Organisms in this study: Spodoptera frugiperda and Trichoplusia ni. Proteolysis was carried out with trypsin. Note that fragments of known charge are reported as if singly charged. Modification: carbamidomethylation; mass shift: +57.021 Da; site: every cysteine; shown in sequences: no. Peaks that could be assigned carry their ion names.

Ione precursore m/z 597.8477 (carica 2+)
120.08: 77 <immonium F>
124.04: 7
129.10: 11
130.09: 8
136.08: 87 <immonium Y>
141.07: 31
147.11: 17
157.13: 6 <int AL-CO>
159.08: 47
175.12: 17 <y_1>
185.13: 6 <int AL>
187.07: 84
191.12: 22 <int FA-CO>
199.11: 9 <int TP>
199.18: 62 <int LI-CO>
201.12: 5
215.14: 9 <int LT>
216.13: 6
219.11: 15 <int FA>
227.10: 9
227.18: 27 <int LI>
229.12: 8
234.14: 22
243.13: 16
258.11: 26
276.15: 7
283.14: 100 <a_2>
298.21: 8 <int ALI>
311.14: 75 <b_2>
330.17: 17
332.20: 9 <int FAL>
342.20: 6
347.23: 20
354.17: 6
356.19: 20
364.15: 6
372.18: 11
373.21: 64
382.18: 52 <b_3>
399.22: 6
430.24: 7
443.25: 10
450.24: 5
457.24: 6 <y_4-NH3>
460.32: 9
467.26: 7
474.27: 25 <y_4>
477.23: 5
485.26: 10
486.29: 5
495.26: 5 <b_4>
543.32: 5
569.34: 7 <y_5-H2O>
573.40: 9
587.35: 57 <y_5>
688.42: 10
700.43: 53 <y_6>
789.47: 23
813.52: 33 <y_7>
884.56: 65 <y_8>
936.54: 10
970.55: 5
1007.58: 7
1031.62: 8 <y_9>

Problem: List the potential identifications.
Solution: YFALILTPTR
Assignment confidence: 99%

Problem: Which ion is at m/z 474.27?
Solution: At m/z 474.27: y_4, corresponding to the last 4 residues (TPTR), charge 1+.

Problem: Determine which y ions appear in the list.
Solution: y1, y4, y5, y6, y7, y8 and y9.